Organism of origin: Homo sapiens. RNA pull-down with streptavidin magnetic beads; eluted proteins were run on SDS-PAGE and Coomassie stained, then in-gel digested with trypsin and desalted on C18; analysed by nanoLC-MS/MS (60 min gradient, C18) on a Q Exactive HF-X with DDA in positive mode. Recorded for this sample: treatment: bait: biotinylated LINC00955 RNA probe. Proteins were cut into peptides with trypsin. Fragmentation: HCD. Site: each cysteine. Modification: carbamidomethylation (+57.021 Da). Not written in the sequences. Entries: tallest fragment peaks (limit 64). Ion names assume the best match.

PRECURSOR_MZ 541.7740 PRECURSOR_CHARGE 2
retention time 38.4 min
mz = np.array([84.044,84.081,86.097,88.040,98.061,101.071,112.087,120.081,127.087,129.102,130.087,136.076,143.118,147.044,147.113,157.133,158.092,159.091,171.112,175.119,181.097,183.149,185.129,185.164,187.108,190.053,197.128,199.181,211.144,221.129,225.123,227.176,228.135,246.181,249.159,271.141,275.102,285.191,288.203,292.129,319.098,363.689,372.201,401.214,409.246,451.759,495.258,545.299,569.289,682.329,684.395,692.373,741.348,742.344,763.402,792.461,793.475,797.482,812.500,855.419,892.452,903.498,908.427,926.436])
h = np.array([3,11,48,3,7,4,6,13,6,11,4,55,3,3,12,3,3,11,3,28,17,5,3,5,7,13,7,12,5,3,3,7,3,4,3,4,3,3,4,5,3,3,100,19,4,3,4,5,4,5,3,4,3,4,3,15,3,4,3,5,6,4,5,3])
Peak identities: y(1) +R at 175.119; y(3) +PE at 401.214; y(5)^2 +WR at 372.201; b(2) +[Gln->pyro-Glu]-QL at 225.123; b(5) +DWR at 682.329; b(7) +PE at 908.427; y(1)-17 at 158.092; y(5)-17^2 at 363.689; a(1) at 84.044; a(2) at 197.128; immonium L/I at 86.097; immonium D at 88.040; immonium Q at 101.071; immonium R-17 at 112.087; immonium W at 159.091
Proposed peptide: [Gln->pyro-Glu]-QLDWRPER
Confidence: moderate, 70%
Observed mass: 1081.533 Da